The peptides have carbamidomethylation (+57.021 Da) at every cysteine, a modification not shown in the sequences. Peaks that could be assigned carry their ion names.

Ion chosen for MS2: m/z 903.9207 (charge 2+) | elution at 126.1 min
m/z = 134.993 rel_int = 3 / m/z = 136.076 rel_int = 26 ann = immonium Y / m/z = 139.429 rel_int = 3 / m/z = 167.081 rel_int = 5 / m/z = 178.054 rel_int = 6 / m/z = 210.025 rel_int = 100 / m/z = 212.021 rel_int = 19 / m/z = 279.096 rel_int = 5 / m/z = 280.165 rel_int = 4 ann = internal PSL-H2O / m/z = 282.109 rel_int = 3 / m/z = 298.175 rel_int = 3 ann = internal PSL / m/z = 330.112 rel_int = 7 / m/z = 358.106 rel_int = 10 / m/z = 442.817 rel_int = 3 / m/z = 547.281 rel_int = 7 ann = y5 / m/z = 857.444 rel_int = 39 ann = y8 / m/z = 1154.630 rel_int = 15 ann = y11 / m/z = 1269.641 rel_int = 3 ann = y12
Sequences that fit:
#1 CDVYDPSLPNVTSSPR (highly likely)
PTMs: only the fixed ones | Formula: C76H119N21O28S | Mass error: +0.8 ppm | Bonds covered: 4 of 15 | Protein match: Uncharacterized protein (LtaPh_2316300, A0A640KGG8) | Position in protein: 129-144 | Neutral mass: 1805.827 Da

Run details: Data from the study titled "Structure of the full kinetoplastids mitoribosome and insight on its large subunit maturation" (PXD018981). The study's record names Leishmania tarentolae and Trypanosoma cruzi cruzi. Cleavage enzyme: trypsin. Acquisition details: instrument Q Exactive, fragmentation HCD.